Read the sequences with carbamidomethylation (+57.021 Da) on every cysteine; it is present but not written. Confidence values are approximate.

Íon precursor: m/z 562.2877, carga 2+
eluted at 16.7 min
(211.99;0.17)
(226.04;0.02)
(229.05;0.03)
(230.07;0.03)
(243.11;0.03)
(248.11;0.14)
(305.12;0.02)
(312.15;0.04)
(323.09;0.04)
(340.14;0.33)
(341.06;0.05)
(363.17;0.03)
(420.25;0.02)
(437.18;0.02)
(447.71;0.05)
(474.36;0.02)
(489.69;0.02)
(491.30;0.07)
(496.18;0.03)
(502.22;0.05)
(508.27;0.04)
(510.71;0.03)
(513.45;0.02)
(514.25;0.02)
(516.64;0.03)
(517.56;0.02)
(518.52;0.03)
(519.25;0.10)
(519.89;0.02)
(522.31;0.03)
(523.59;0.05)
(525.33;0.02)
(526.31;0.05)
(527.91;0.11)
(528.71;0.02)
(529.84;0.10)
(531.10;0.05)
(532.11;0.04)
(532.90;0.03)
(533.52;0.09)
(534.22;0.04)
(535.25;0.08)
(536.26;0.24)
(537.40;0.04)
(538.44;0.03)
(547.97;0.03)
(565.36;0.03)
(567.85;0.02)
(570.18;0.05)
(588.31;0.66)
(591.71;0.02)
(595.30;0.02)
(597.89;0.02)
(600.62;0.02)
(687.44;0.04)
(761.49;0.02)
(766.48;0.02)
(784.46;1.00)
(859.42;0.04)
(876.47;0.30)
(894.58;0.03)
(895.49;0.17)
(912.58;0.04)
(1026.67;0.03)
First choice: PNQPVPQDTK
Match confidence: very high, 99%
Mods: none
Monoisotopic mass: 1122.5669 Da
Error: -5.4 ppm
Explained intensity: 71%
Termini: one end was not made by the enzyme
Residues whose order the peaks leave open: T9-K10
Identified fragments: y7 (784.46), y5 (588.31), b3 (340.14), b8 (876.47), b5 (536.26), y8-NH3 (895.49), b2 (211.99), y2 (248.11), b5-NH3 (519.25), y4 (491.30), y6 (687.44), b5 isotope (537.40), y8 (912.58), b3-NH3 (323.09), b8-NH3 (859.42), a5 (508.27), a3 (312.15), y9 (1026.67), y3 (363.17), y8-H2O (894.58), b7 (761.49), b4-NH3 (420.25), y7-H2O (766.48)

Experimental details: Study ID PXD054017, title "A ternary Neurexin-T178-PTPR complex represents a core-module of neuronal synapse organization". Species in the dataset: Mus musculus and Rattus norvegicus. Multi-epitope affinity purifications with many antibodies against synaptic proteins, using solubilized mouse brain membranes, were analysed by label-free MS to map trans-synaptic protein networks; IgG and target-knockout APs serve as negative controls. Knockdown of the tetraspanin T178B in cultured neurons tested its role in the Neurexin-T178-PTPR core module. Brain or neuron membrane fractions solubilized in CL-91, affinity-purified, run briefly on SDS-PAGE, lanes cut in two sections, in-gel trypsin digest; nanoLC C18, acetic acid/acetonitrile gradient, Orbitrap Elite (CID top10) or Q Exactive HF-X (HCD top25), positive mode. Recorded for this sample: material: brain membrane fraction; genotype: HA-NLGN1 knock-in; treatment: affinity purification with anti-HA-NLGN1; method: Orbitrap Elite, CID top10. Proteolytic enzyme: trypsin. The technique used to fragment the peptides was CID. Fragment m/z values are accurate only to about 0.5.